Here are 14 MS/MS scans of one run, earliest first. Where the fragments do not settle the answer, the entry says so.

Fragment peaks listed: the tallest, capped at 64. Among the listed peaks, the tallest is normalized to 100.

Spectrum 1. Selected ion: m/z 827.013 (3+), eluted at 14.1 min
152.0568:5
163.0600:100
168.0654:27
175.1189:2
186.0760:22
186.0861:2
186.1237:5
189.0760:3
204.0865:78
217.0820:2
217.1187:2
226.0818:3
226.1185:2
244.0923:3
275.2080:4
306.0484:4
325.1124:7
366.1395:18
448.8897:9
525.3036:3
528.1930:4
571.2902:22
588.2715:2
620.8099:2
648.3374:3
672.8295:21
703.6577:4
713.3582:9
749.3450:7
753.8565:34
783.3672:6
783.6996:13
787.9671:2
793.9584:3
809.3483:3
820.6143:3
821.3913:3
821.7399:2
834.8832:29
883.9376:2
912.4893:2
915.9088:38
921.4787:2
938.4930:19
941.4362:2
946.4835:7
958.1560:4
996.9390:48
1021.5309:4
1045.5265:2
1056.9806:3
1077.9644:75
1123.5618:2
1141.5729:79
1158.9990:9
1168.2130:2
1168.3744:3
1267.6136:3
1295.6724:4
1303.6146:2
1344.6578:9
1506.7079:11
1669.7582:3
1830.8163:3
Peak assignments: 275.2080 y2 +KK; 525.3036 y4 +SY; 168.0654 HexNAc-2H2O oxonium; 186.0760 HexNAc-H2O oxonium; 204.0865 HexNAc oxonium; 366.1395 HexHexNAc oxonium; 448.8897 Y2^3; 528.1930 Hex2HexNAc oxonium; 571.2902 Y1^2; 672.8295 Y2^2; 753.8565 Y3^2; 834.8832 Y4^2; 915.9088 Y5^2; 938.4930 Y0; 1141.5729 Y1; 1344.6578 Y2; 1506.7079 Y3; 1830.8163 Y5; 217.0820 internal-ES; 226.0818 internal-NE-18; 244.0923 internal-NE
ID: GIN[Glycan:HexNAc2Hex7]ESYKK
P(correct): 0.90

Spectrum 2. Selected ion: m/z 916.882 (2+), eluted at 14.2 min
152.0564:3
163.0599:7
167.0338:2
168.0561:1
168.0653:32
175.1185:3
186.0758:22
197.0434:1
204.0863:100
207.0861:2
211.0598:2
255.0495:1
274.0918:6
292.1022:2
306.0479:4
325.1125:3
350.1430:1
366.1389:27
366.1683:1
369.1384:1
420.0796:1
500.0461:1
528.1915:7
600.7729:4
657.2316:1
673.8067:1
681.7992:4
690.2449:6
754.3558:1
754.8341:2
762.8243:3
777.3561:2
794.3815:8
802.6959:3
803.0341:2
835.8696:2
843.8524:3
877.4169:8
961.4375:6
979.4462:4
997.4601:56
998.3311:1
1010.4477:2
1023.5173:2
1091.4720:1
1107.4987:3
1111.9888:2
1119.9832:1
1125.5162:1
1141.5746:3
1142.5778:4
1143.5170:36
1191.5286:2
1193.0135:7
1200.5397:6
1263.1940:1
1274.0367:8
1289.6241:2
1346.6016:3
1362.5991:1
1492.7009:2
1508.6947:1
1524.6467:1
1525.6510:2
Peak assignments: no ion series assigned
ID: unidentified

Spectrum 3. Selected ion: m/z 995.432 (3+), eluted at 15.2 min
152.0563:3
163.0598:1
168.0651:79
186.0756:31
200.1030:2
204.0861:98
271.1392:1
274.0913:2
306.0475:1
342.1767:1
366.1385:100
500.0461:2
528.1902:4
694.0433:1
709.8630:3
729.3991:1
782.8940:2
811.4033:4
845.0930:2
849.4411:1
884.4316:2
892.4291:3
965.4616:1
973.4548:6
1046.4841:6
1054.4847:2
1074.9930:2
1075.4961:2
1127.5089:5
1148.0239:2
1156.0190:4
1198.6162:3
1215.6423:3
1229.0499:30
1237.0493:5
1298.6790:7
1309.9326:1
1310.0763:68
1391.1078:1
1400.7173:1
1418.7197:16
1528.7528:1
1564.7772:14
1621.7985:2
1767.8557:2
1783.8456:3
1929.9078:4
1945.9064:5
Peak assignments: 200.1030 b2 +AQ; 271.1392 b3 +A; 342.1767 b4 +A; 168.0651 HexNAc-2H2O oxonium; 186.0756 HexNAc-H2O oxonium; 204.0861 HexNAc oxonium; 366.1385 HexHexNAc oxonium; 528.1902 Hex2HexNAc oxonium; 709.8630 Y1^2; 782.8940 Y1+Fuc^2; 811.4033 Y2^2; 884.4316 Y2+Fuc^2; 892.4291 Y3^2; 973.4548 Y4^2; 1054.4847 Y5^2; 1215.6423 Y0; 1418.7197 Y1; 1564.7772 Y1+Fuc; 1621.7985 Y2; 1767.8557 Y2+Fuc; 1783.8456 Y3; 1945.9064 Y4
ID: AQAALDKAN[Glycan:HexNAc4Hex5Fuc1]ASR
P(correct): 0.90

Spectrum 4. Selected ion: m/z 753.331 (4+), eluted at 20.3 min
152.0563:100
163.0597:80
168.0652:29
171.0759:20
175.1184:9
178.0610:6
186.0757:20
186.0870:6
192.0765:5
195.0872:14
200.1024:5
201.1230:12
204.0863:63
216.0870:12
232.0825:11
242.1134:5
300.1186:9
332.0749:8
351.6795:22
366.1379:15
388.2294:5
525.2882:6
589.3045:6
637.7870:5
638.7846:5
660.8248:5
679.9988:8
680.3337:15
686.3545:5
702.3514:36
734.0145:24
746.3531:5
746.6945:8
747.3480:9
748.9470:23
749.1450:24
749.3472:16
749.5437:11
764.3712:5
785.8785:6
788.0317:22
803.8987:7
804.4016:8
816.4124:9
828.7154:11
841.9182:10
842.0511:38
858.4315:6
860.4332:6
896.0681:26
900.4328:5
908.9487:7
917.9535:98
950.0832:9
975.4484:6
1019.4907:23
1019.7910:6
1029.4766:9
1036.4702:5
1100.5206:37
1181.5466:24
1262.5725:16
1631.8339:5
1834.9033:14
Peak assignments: 175.1184 y1 +R; 388.2294 y3 +NV; 525.2882 y4 +H; 702.3514 y13^2; 201.1230 a2; 168.0652 HexNAc-2H2O oxonium; 186.0757 HexNAc-H2O oxonium; 204.0863 HexNAc oxonium; 366.1379 HexHexNAc oxonium; 679.9988 Y2^3; 734.0145 Y3^3; 788.0317 Y4^3; 816.4124 Y0^2; 842.0511 Y5^3; 917.9535 Y1^2; 1019.4907 Y2^2; 1100.5206 Y3^2; 1181.5466 Y4^2; 1262.5725 Y5^2; 1631.8339 Y0; 1834.9033 Y1; 186.0870 internal-AN; 680.3337 Y2^3 M+1
ID: DLGPTLAN[Glycan:HexNAc2Hex6]STHHNVR
P(correct): 0.90

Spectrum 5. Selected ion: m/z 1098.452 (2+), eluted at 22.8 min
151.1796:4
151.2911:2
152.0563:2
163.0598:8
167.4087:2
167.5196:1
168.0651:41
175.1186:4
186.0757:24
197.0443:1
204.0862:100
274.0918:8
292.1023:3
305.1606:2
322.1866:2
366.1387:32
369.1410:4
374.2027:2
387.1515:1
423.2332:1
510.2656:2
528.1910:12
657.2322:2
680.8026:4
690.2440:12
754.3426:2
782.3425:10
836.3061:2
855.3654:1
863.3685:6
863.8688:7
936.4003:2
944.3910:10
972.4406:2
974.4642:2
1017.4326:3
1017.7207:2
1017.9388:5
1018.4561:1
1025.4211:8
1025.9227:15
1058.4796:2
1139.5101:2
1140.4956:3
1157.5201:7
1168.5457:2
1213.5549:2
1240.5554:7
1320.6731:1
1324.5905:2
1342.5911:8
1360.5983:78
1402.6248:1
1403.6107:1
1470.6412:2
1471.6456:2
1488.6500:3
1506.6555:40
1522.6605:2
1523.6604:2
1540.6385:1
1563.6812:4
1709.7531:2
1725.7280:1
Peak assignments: 175.1186 y1 +R; 322.1866 y2 +F; 423.2332 y3 +T; 510.2656 y4 +S; 387.1515 b3 +EEQ; 305.1606 y2-17; 754.3426 y6-17; 369.1410 b3-18; 168.0651 HexNAc-2H2O oxonium; 186.0757 HexNAc-H2O oxonium; 204.0862 HexNAc oxonium; 366.1387 HexHexNAc oxonium; 528.1910 Hex2HexNAc oxonium; 680.8026 Y1^2; 782.3425 Y2^2; 855.3654 Y2+Fuc^2; 863.3685 Y3^2; 944.3910 Y4^2; 1025.4211 Y5^2; 1157.5201 Y0; 1360.5983 Y1; 1506.6555 Y1+Fuc; 1563.6812 Y2; 1725.7280 Y3; 863.8688 Y3^2 M+1; 1025.9227 Y5^2 M+1
ID: EEQFNSTFR carrying about 1038 Da of N-glycan of unsettled composition
P(correct): 0.90

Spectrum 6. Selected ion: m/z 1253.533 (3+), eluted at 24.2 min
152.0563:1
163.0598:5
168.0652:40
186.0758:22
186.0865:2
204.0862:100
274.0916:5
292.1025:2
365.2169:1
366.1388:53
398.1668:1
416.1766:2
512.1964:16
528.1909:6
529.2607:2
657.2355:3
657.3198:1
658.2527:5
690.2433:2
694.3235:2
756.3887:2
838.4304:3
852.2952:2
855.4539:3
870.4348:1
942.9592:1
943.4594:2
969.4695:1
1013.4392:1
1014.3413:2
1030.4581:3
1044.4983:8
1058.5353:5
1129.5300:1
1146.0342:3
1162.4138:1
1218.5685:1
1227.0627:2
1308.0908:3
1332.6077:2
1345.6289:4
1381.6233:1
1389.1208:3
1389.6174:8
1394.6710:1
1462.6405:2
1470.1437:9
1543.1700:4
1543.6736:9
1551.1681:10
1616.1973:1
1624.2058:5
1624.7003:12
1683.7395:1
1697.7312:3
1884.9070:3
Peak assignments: 855.4539 y8; 1129.5300 y10 +NC[Carbamidomethyl]; 186.0865 b2 +GQ; 416.1766 b4 +TE; 529.2607 b5 +I; 657.3198 b6 +Q; 756.3887 b7 +V; 870.4348 b8 +N; 1030.4581 b9 +C[Carbamidomethyl]; 1394.6710 b13; 838.4304 y8-17; 398.1668 b4-18; 1013.4392 b9-17; 168.0652 HexNAc-2H2O oxonium; 186.0758 HexNAc-H2O oxonium; 204.0862 HexNAc oxonium; 366.1388 HexHexNAc oxonium; 512.1964 HexHexNAcFuc oxonium; 528.1909 Hex2HexNAc oxonium; 942.9592 Y0^2; 1044.4983 Y1^2; 1146.0342 Y2^2; 1227.0627 Y3^2; 1308.0908 Y4^2; 1389.1208 Y5^2; 1884.9070 Y0; 365.2169 internal-PPAV; 943.4594 Y0^2 M+1; 1389.6174 Y5^2 M+1
ID: GQTEIQVNC[Carbamidomethyl]PPAVTENK plus an N-glycan near 1874 Da; its composition is open
P(correct): 0.90

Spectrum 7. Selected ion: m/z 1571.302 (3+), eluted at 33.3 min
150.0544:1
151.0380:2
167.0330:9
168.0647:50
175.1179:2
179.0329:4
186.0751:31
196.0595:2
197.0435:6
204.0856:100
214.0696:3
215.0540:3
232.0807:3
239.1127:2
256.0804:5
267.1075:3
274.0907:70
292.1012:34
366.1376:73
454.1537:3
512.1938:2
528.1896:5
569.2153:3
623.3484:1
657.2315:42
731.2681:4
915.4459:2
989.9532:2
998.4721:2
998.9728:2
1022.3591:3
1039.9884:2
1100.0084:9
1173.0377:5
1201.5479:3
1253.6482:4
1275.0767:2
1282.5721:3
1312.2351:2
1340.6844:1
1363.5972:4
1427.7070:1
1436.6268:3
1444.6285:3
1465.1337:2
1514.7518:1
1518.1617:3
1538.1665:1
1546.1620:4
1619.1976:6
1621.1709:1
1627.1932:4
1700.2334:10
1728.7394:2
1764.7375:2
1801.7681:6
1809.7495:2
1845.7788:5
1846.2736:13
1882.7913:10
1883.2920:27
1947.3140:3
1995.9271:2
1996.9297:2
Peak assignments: 175.1179 y1 +R; 623.3484 y5; 915.4459 y7 +YE; 1253.6482 y10 +PIQ; 1340.6844 y11 +S; 1427.7070 y12 +S; 1514.7518 y13 +S; 267.1075 b2 +HE; 239.1127 a2; 168.0647 HexNAc-2H2O oxonium; 186.0751 HexNAc-H2O oxonium; 204.0856 HexNAc oxonium; 274.0907 NeuAc-H2O oxonium; 292.1012 NeuAc oxonium; 366.1376 HexHexNAc oxonium; 512.1938 HexHexNAcFuc oxonium; 528.1896 Hex2HexNAc oxonium; 657.2315 HexHexNAcNeuAc oxonium; 998.4721 Y0^2; 1100.0084 Y1^2; 1173.0377 Y1+Fuc^2; 1201.5479 Y2^2; 1282.5721 Y3^2; 1363.5972 Y4^2; 1444.6285 Y5^2; 1995.9271 Y0; 998.9728 Y0^2 M+1; 1996.9297 Y0 M+1
ID: HEN[Glycan:HexNAc5Hex6Fuc1NeuAc2]TSSSPIQYEFSLTR
P(correct): 0.90

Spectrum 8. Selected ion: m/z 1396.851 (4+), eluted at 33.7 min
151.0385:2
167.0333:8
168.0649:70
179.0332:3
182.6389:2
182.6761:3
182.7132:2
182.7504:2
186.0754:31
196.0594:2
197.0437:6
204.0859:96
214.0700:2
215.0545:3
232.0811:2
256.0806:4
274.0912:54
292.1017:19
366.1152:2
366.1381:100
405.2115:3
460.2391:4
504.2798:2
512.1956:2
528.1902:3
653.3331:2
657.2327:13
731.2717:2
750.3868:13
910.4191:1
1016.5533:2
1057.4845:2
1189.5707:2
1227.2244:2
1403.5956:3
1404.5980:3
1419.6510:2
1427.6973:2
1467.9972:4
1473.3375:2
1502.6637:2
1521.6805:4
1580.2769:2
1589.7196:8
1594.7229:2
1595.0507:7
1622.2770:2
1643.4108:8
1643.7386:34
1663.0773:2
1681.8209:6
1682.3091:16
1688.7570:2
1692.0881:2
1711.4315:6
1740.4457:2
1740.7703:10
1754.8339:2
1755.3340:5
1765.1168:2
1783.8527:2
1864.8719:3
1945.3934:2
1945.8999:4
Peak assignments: 653.3331 y6; 750.3868 y7 +P; 910.4191 y8 +C[Carbamidomethyl]; 1057.4845 y9 +F; 1403.5956 y13; 1502.6637 y14 +V; 1688.7570 y16 +SV; 405.2115 b3 +YIQ; 504.2798 b4 +V; 1016.5533 b8; 168.0649 HexNAc-2H2O oxonium; 186.0754 HexNAc-H2O oxonium; 204.0859 HexNAc oxonium; 274.0912 NeuAc-H2O oxonium; 292.1017 NeuAc oxonium; 366.1381 HexHexNAc oxonium; 512.1956 HexHexNAcFuc oxonium; 528.1902 Hex2HexNAc oxonium; 657.2327 HexHexNAcNeuAc oxonium; 1580.2769 Y0^2; 1754.8339 Y1+Fuc^2; 1945.3934 Y4^2; 1404.5980 y13 M+1; 1755.3340 Y1+Fuc^2 M+1; 1945.8999 Y4^2 M+1
ID: YIQVVYLHNNN[Glycan:HexNAc5Hex6Fuc1NeuAc1]ISVVGSSDFC[Carbamidomethyl]PPGHNTK
P(correct): 0.90

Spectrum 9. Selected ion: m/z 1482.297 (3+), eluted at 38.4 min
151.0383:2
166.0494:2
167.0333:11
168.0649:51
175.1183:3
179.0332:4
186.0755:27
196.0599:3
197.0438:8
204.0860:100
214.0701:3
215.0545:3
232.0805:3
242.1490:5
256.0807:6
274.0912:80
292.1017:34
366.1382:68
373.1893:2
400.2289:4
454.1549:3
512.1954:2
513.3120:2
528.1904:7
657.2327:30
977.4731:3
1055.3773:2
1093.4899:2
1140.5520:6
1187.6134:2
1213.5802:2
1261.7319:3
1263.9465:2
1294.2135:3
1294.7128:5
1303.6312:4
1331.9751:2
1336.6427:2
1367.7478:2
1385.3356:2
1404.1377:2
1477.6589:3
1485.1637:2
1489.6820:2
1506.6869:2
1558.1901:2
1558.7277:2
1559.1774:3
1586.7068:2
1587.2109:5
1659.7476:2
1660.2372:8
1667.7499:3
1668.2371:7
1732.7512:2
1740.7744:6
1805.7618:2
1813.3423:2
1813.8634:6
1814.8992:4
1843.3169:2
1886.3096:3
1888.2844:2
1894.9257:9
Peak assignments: 175.1183 y1 +R; 242.1490 b2 +IQ; 373.1893 b3 +M; 977.4731 b9; 1187.6134 b11 +PL; 1813.8634 b17-18; 168.0649 HexNAc-2H2O oxonium; 186.0755 HexNAc-H2O oxonium; 204.0860 HexNAc oxonium; 274.0912 NeuAc-H2O oxonium; 292.1017 NeuAc oxonium; 366.1382 HexHexNAc oxonium; 512.1954 HexHexNAcFuc oxonium; 528.1904 Hex2HexNAc oxonium; 657.2327 HexHexNAcNeuAc oxonium; 1140.5520 Y1^2; 1213.5802 Y1+Fuc^2; 1404.1377 Y4^2; 1485.1637 Y5^2
ID: IQMLSFAGEPLPQNSSMAR carrying about 2368 Da of N-glycan of unsettled composition
P(correct): 0.90

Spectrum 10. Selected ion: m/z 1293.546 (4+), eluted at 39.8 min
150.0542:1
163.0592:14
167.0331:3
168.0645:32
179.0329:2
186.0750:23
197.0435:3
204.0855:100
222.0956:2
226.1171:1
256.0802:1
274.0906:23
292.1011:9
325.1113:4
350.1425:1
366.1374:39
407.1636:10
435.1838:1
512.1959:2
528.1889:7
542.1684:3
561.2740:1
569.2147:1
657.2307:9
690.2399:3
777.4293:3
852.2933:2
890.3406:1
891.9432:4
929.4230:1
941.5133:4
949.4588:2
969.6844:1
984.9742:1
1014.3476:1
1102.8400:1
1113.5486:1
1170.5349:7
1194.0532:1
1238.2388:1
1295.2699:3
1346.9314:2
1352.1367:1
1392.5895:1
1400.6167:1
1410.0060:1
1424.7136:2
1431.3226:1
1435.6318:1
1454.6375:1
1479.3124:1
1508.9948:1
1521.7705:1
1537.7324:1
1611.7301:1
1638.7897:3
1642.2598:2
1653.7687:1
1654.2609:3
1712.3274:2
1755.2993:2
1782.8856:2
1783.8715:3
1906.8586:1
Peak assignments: 777.4293 y6; 1424.7136 y12; 1782.8856 y15 +PNF; 891.9432 y15^2; 949.4588 y16^2 +D; 984.9742 y17^2 +A; 1113.5486 y20^2 +SGL; 435.1838 b4; 1392.5895 b13-17; 168.0645 HexNAc-2H2O oxonium; 186.0750 HexNAc-H2O oxonium; 204.0855 HexNAc oxonium; 366.1374 HexHexNAc oxonium; 528.1889 Hex2HexNAc oxonium; 1102.8400 Y0^3; 1170.5349 Y1^3; 1238.2388 Y2^3; 1653.7687 Y0^2; 1755.2993 Y1^2; 1654.2609 Y0^2 M+1
ID: FTADMLQNC[Carbamidomethyl]SGLADPNFGFEEGKPC[Carbamidomethyl]FIIK with an N-glycan of about 1865 Da, composition not settled
P(correct): 0.90

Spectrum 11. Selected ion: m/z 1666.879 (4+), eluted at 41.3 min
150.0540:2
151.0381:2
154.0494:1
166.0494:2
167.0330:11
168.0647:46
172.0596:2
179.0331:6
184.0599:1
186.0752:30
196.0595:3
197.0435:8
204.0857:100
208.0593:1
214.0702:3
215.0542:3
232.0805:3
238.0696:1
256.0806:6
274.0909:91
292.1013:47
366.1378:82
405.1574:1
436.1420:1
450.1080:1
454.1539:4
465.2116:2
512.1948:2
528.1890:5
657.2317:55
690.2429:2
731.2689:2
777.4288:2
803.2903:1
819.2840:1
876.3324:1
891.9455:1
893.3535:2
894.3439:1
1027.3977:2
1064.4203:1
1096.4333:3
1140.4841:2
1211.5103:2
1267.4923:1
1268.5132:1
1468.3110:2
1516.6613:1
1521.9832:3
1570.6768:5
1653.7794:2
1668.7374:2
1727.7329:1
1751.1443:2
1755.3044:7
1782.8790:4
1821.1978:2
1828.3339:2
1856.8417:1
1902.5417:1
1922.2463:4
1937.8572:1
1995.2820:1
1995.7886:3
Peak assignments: 465.2116 y4; 893.3535 y8; 1064.4203 y10 +GN; 450.1080 b3 +C[Carbamidomethyl]EC[Carbamidomethyl]; 1027.3977 b8; 1140.4841 b9 +L; 1211.5103 b10 +A; 876.3324 y8-17; 168.0647 HexNAc-2H2O oxonium; 186.0752 HexNAc-H2O oxonium; 204.0857 HexNAc oxonium; 274.0909 NeuAc-H2O oxonium; 292.1013 NeuAc oxonium; 366.1378 HexHexNAc oxonium; 512.1948 HexHexNAcFuc oxonium; 528.1890 Hex2HexNAc oxonium; 657.2317 HexHexNAcNeuAc oxonium; 1922.2463 Y1^2; 1995.2820 Y1+Fuc^2; 405.1574 internal-C[Carbamidomethyl]PF; 1995.7886 Y1+Fuc^2 M+1
ID: C[Carbamidomethyl]EC[Carbamidomethyl]PFGYILAGNEC[Carbamidomethyl]VDTDEC[Carbamidomethyl]SVGNPC[Carbamidomethyl]GNGTC[Carbamidomethyl]K carrying about 3024 Da of N-glycan of unsettled composition
P(correct): 0.90

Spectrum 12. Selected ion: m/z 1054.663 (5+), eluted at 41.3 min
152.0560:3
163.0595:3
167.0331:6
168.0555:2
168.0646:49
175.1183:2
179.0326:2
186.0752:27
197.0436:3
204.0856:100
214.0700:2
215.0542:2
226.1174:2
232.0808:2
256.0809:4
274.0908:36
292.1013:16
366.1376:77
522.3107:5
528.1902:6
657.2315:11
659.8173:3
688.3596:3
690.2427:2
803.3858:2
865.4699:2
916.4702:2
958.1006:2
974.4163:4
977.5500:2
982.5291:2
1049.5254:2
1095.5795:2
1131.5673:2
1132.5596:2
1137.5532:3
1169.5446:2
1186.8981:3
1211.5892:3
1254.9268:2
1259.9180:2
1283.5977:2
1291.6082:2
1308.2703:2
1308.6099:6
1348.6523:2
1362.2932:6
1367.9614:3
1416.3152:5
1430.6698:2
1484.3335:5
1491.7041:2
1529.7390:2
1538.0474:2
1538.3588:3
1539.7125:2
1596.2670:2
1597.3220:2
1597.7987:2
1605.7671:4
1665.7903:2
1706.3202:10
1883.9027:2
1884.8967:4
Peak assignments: no ion series assigned
ID: not identified

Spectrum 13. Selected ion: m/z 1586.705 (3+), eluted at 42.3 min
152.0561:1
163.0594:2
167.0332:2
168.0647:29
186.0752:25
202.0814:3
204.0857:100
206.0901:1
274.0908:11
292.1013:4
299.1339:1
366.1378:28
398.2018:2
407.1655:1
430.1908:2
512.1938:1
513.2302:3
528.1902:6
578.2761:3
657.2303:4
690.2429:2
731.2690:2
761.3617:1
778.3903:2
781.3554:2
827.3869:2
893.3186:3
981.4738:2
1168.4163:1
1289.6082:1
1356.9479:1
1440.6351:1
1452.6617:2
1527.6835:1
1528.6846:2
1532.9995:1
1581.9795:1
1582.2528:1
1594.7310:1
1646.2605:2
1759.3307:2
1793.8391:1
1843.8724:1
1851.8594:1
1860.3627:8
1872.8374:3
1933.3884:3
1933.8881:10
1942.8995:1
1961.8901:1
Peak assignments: 578.2761 y5; 778.3903 y7 +SI; 202.0814 b2 +SN; 430.1908 b4 +LD; 827.3869 b8; 1289.6082 b12; 1452.6617 b13 +Y; 1594.7310 b15 +AA; 1793.8391 b17 +QA; 761.3617 y7-17; 168.0647 HexNAc-2H2O oxonium; 186.0752 HexNAc-H2O oxonium; 204.0857 HexNAc oxonium; 366.1378 HexHexNAc oxonium; 512.1938 HexHexNAcFuc oxonium; 528.1902 Hex2HexNAc oxonium; 1356.9479 Y2+Fuc^3; 1860.3627 Y1^2; 1933.3884 Y1+Fuc^2; 1961.8901 Y2^2; 299.1339 internal-PSN; 398.2018 internal-PSNV; 513.2302 internal-PSNVD; 1933.8881 Y1+Fuc^2 M+1
ID: SNLDPSNVDSLFYAAQASQALSGC[Carbamidomethyl]EISISNETK, glycosylated (about 1241 Da of glycan, composition uncertain)
P(correct): 0.90

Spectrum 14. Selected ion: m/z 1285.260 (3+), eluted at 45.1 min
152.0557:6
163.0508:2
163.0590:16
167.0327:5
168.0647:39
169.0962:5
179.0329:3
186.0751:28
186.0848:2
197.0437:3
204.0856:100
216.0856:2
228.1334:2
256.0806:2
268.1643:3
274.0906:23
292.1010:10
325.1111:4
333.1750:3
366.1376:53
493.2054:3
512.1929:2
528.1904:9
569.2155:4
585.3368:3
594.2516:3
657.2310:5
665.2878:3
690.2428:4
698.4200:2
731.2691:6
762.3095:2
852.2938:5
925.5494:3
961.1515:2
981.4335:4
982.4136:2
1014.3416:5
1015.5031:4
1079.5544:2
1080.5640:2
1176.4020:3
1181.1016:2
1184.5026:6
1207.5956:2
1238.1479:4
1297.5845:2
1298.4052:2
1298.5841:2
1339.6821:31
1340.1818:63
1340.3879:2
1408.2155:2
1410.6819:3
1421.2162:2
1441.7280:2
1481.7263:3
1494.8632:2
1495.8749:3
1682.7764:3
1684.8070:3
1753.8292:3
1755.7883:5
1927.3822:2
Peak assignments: 333.1750 y3 +GEK; 493.2054 y4 +C[Carbamidomethyl]; 594.2516 y5 +T; 665.2878 y6 +A; 981.4335 y9 +TTN; 1207.5956 y11 +LI; 1079.5544 y21^2; 585.3368 b6; 698.4200 b7 +L; 925.5494 b9 +NL; 1494.8632 b15; 762.3095 y7-17; 168.0647 HexNAc-2H2O oxonium; 186.0751 HexNAc-H2O oxonium; 204.0856 HexNAc oxonium; 366.1376 HexHexNAc oxonium; 528.1904 Hex2HexNAc oxonium; 961.1515 Y2^3; 1238.1479 Y0^2; 1339.6821 Y1^2; 1927.3822 precursor^2; 169.0962 internal-PA; 186.0848 internal-NA; 228.1334 internal-LN; 268.1643 internal-PAV; 1340.1818 Y1^2 M+1; 1495.8749 b15 M+1
ID: GLFPAVLNLASNALITTNATC[Carbamidomethyl]GEK, glycosylated (about 1378 Da of glycan, composition uncertain)
P(correct): 0.90

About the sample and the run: Protein digestion was performed with trypsin. Fragmentation: HCD.